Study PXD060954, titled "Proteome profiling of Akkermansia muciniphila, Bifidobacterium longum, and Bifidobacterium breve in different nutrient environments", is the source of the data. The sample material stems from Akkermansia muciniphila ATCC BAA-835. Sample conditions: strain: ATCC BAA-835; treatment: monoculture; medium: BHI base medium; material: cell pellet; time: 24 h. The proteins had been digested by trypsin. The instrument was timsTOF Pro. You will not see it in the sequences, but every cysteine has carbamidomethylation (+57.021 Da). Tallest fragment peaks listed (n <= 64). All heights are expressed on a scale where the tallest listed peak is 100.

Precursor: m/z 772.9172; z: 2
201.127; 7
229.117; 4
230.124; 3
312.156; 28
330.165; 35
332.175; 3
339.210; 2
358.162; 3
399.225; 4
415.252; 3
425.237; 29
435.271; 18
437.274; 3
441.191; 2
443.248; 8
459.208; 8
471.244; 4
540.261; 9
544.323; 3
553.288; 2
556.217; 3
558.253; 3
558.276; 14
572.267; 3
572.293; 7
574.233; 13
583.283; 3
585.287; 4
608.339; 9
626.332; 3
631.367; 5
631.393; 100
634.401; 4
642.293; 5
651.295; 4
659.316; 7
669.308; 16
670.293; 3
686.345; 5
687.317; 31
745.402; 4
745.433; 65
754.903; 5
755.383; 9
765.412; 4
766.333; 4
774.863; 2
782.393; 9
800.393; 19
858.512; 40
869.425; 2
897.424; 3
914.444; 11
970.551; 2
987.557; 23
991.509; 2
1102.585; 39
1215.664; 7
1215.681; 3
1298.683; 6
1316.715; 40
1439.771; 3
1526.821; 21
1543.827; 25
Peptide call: DLTLDELNPVFLR
How sure: almost certain
Mods: none
Chemical formula: C70H113N17O22
Theoretical neutral mass: 1543.8246 Da
Precursor mass error: -3.1 ppm
Share of listed intensity explained: 74%
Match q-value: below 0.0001
Protein match: ATP-dependent dethiobiotin synthetase BioD (bioD, B2UNC5)
Location: 57-69
Species: Akkermansia muciniphila
Precursor neutral mass: 1543.820 Da
Order not shown by the fragments: D1-L2, P9-V10, F11-R13
Identified fragments: y5+ (631.393); y6+ (745.433); y11+ (1316.715); y7+ (858.512); y9+ (1102.585); b3+ (330.165); b6+ (687.317); b4-H2O+ (425.237); b3-H2O+ (312.156); y8+ (987.557); b7+ (800.393); y3+ (435.271); b6-H2O+ (669.308); b5+ (558.276); b8+ (914.444); y10++ (608.339); b5-H2O+ (540.261); b7-H2O+ (782.393); internal TLDE (459.208); b4+ (443.248); internal LDEL (471.244); b2+ (229.117); a4+ (415.252); internal LDE (358.162); b8-NH3+ (897.424); y10+ (1215.681)